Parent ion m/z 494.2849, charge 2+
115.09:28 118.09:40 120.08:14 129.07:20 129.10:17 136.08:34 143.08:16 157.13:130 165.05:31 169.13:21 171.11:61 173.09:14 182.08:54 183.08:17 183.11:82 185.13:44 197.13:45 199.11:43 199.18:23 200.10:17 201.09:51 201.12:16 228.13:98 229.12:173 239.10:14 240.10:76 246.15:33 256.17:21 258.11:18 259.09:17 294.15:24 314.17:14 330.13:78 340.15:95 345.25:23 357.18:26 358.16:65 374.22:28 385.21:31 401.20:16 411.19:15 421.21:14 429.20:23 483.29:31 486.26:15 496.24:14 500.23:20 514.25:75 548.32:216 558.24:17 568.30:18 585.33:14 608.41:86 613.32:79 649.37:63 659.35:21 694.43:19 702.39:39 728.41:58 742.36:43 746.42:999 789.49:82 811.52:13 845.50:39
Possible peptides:
* AAVPTPRLY: very strong, 99%
Monoisotopic mass: 986.5549 Da
Cleavages seen: 5 of 8
Source protein: Dual oxidase 2 (DUOX2, Q9NRD8)
Residues: 1003-1011
Precursor neutral mass: 986.555 Da
Fragment ions:
115.09	a2
136.08	imm Y
143.08	b2
169.13	int(VP-CO)
171.11	int(AV)
182.08	y1
197.13	int(VP)
199.11	int(PT)
548.32	y4
649.37	y5
728.41	y6-H2O
746.42	y6
845.50	y7

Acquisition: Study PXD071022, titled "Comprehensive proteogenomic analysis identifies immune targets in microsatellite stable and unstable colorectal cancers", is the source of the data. The sample was obtained from Homo sapiens. The spectra come from peptides that were not subjected to protease digestion. Instrument used: Orbitrap Ascend.